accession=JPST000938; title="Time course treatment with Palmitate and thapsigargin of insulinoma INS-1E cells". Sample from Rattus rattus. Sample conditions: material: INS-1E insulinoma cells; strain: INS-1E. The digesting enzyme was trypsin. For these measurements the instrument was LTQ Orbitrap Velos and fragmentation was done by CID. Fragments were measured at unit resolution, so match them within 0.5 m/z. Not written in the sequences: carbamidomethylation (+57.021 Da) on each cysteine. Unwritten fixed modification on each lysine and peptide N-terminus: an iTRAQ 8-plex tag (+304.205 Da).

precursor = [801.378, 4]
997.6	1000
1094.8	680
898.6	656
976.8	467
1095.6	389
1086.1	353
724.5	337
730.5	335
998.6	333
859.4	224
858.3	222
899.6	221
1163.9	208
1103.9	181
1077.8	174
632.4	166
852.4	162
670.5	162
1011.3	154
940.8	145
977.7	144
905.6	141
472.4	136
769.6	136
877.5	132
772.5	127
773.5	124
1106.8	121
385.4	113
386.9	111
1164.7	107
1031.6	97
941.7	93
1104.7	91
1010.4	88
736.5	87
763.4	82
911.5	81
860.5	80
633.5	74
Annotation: y3 at 385.4, y4 at 472.4, y5 at 632.4, y5 isotope at 633.5, b3 at 670.5, y7-18 at 772.5, y8 at 877.5, b5 at 898.6, b5 isotope at 899.6, b16(2+) at 976.8, b6 at 997.6, b6 isotope at 998.6, b17-18(2+) or y20-17(2+) at 1011.3, y10-18 at 1031.6, b18(2+) at 1077.8, b7 or y22-18(2+) at 1094.8, y22(2+) at 1103.9, b20(2+) at 1163.9
Rank 1: YSDVEVPASVTGHSFASDGDSGTCSPLR (90%)
Cleavages seen: 9 of 27
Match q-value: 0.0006